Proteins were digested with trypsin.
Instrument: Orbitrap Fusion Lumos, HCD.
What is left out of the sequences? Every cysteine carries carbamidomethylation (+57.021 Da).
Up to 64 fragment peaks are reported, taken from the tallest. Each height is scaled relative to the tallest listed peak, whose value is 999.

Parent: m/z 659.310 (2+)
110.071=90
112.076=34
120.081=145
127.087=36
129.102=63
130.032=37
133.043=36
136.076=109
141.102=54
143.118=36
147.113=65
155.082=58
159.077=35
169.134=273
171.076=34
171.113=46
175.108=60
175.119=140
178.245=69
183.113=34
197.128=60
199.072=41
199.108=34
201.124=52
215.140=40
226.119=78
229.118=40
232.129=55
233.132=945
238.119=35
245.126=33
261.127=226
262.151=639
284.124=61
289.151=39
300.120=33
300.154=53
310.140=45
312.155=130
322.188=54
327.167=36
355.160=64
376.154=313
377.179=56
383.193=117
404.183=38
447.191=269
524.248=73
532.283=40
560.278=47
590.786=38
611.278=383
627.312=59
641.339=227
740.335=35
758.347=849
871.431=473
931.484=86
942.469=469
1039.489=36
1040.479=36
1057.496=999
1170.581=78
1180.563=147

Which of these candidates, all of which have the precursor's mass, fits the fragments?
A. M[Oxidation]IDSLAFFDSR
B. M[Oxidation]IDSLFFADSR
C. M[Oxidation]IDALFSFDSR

M[Oxidation]IDALFSFDSR, choice C.

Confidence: secure, 99%
Assigned peaks: 120.081 = imm F | 175.119 = y1 | 197.128 = b2-CH4SO | 201.124 = internal ID-CO | 229.118 = internal ID | 233.132 = a2 | 245.126 = y2-NH3 | 261.127 = b2 | 262.151 = y2 | 300.154 = internal IDA | 312.155 = b3-CH4SO | 376.154 = b3 | 377.179 = y3 | 383.193 = b4-CH4SO | 447.191 = b4 | 524.248 = y4 | 532.283 = a5 | 560.278 = b5 | 611.278 = y5 | 627.312 = prec-CH4SO(2+) | 740.335 = y6-H2O | 758.347 = y6 | 871.431 = y7 | 942.469 = y8 | 1039.489 = y9-H2O | 1040.479 = y9-NH3 | 1057.496 = y9 | 1170.581 = y10